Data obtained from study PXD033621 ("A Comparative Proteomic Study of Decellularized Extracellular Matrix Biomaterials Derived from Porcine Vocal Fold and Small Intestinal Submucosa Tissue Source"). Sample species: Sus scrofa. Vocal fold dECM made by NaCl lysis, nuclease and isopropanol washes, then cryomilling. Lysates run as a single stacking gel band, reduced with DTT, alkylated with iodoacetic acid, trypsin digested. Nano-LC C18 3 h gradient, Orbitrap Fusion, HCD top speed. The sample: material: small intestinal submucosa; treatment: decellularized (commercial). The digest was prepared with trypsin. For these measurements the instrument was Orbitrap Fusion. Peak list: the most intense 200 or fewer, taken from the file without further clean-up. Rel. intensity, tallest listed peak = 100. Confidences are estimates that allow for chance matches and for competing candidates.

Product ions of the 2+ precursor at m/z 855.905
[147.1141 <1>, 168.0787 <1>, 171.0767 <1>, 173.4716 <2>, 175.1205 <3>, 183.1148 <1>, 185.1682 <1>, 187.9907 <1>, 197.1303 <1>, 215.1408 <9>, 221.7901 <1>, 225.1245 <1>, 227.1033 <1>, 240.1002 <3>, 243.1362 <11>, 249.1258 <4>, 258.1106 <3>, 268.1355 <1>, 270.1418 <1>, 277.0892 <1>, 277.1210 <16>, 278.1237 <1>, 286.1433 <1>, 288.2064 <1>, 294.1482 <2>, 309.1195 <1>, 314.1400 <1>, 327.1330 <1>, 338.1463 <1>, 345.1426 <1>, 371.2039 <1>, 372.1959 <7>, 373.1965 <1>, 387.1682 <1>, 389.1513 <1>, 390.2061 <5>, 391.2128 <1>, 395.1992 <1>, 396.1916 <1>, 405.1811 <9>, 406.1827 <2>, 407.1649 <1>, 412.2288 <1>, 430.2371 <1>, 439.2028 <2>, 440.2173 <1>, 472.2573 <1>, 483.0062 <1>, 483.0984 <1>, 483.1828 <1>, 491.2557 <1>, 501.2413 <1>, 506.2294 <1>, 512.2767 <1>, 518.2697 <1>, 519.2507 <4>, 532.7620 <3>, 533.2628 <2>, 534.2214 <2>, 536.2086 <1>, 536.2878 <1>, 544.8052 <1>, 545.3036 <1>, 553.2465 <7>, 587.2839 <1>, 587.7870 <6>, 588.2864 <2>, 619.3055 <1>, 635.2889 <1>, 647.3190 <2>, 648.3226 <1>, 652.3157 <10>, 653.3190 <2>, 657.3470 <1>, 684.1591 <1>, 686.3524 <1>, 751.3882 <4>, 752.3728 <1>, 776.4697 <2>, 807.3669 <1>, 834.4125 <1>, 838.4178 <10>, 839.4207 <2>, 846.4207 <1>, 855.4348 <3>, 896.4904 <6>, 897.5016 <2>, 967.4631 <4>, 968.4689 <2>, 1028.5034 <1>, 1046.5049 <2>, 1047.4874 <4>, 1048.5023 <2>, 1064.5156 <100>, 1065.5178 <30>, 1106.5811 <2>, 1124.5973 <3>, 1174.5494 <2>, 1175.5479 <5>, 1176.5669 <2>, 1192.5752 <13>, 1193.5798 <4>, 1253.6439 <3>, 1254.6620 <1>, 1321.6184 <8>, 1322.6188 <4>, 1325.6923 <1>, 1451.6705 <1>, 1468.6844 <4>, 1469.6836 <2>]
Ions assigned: y_1 (175.12) | a_2 (215.14) | b_2-H2O (225.12) | int. PE (227.10) | int. EQ-H2O (240.10) | b_2 (243.14) | int. FE-CO (249.13) | int. EQ (258.11) | int. FE (277.12) | int. FE 13C (278.12) | int. PES (314.14) | b_3-H2O (372.20) | b_3-H2O 13C (373.20) | int. FEQ-H2O (387.17) | b_3 (390.21) | b_3 13C (391.21) | int. FEQ (405.18) | int. FEQ 13C (406.18) | y_3 (439.20) | a_4 (491.26) | b_4-H2O (501.24) | int. PESVV (512.28) | int. IFEQ (518.27) | b_4 (519.25) | y_9++ (532.76) | y_9++ 13C (533.26) | y_4 (553.25) | y_10-H2O++ (587.79) | y_10-H2O++ 13C (588.29) | y_5-NH3 (635.29) | y_5 (652.32) | y_5 13C (653.32) | y_6 (751.39) | y_7 (838.42) | y_7 13C (839.42) | y_8 (967.46) | y_8 13C (968.47) | y_9-H2O (1046.50) | y_9-NH3 (1047.49) | y_9 (1064.52) | y_9 13C (1065.52) | y_10-NH3 (1175.55) | y_10 (1192.58) | y_10 13C (1193.58) | y_11 (1321.62) | y_11 13C (1322.62) | y_12-NH3 (1451.67) | y_12 (1468.68) | y_12 13C (1469.68)
Putative peptide: EIFEQPESVVNTM(+31.99)R
Assignment confidence: probable
Modifications: dioxidation on M13
Chemical formula: C72H115N19O27S
Bond coverage: 11 of 13
Precursor neutral mass: 1709.795 Da
Residues the ladder does not order: E1-I2, T12-M13